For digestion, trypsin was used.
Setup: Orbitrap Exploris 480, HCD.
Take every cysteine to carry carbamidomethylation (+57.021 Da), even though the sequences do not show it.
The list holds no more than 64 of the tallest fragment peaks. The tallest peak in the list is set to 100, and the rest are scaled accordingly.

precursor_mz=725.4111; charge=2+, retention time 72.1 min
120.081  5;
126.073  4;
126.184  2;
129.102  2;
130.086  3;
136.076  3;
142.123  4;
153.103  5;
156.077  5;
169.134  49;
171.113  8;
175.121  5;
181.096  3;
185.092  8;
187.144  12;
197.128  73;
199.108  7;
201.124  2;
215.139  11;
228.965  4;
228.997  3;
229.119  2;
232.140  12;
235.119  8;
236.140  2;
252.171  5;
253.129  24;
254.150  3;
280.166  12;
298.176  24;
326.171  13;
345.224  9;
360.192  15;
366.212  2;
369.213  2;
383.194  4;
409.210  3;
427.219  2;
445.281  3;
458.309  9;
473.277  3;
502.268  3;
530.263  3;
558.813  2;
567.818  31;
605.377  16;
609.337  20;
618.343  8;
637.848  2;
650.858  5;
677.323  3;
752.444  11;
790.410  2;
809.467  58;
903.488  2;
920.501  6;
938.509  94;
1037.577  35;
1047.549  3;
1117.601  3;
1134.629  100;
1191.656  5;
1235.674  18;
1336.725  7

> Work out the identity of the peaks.
175.121: y1
232.140: y2
345.224: y3
458.309: y4
605.377: y5
752.444: y6
809.467: y7
938.509: y8
1037.577: y9
1134.629: y10
567.818: y10 2+
1235.674: y11
618.343: y11 2+
1336.725: y12
215.139: b2
920.501: y8-H2O
1117.601: y10-NH3
558.813: y10-H2O 2+
609.337: y11-H2O 2+
197.128: b2-H2O
298.176: b3-H2O
187.144: a2
171.113: internal IG
181.096: internal TP-H2O
199.108: internal TP
201.124: internal VE-CO
229.119: internal VE
326.171: internal PVE
383.194: internal PVEG
427.219: internal TPVE
530.263: internal PVEGF
120.081: imm(F)

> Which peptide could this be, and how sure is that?
ITTPVEGFFIIGR (confidence 99%)